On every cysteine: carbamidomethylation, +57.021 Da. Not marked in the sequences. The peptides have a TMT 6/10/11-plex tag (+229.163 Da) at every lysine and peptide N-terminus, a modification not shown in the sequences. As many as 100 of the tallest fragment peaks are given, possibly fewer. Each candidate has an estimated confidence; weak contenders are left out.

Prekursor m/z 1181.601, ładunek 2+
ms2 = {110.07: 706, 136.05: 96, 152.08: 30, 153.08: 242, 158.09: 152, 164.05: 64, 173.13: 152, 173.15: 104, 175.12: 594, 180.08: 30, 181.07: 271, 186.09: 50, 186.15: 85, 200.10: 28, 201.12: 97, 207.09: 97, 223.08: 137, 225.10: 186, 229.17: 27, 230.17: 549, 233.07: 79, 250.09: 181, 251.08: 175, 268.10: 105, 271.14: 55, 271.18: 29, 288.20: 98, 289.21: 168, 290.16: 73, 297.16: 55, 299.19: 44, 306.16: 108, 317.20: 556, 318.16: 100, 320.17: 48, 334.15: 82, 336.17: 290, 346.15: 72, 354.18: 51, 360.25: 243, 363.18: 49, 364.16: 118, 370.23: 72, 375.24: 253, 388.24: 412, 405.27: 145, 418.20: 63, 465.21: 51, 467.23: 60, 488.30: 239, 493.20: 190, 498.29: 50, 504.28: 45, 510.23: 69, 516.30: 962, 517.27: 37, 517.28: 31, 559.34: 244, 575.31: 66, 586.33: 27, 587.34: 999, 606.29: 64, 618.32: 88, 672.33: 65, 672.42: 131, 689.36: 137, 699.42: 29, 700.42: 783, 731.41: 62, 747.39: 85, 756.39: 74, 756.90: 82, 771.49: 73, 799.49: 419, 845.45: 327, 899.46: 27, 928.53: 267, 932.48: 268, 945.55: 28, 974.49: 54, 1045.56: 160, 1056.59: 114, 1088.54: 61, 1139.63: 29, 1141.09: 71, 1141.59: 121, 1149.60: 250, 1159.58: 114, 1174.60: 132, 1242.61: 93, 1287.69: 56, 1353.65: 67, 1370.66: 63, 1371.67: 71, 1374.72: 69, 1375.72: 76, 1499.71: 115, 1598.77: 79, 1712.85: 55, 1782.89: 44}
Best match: SAQALVEQM(+15.99)ANEGVNAESIR
P(correct): 99%
Molecular formula: C94[13C]4H165N28[15N]O36S; Share of listed intensity explained: 60%; Cleavages seen: 18 of 19; Protein match: Dystrophin (Dmd, P11531); Taxon: Mus musculus; Residues whose order the peaks leave open: G13-V14
Peak labels: {"158.09": "y(1)-NH3", "173.13": "SI-CO internal", "175.12": "y(1)", "186.09": "AN internal", "200.10": "AQ internal", "201.12": "SI internal", "230.17": "intact tag", "271.14": "AQA internal", "271.18": "y(2)-NH3", "288.20": "y(2)", "289.21": "a(1)", "317.20": "b(1)", "360.25": "a(2)", "370.23": "b(2)-H2O", "375.24": "y(3)", "388.24": "b(2)", "488.30": "a(3)", "498.29": "b(3)-H2O", "504.28": "y(4)", "516.30": "b(3)", "559.34": "a(4)", "575.31": "y(5)", "587.34": "b(4)", "672.33": "y(6)-NH3", "672.42": "a(5)", "689.36": "y(6)", "700.42": "b(5)", "771.49": "a(6)", "799.49": "b(6)", "845.45": "y(8)", "928.53": "b(7)", "974.49": "y(9)", "1056.59": "b(8)", "1088.54": "y(10)", "1139.63": "b(9)-CH4SO", "1149.60": "precursor-CH4SO 2+", "1159.58": "y(11)", "1242.61": "y(12)-CH4SO", "1499.71": "y(14)-CH4SO", "1598.77": "y(15)-CH4SO", "1782.89": "y(17)-CH4SO"}

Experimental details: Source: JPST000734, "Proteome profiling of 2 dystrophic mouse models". The sample analysed here came from Mus musculus. Recorded for this sample: strain: C57BL/6 background; material: tibialis anterior muscle; health: mixed: healthy and Duchenne muscular dystrophy models; time: 16 weeks of age; multiplexed genotypes: wild type, mdx, mdx52 (3 mice each); fraction: IEF fraction 35. Digestion: trypsin. Precursors were fragmented using HCD; instrument: Q Exactive.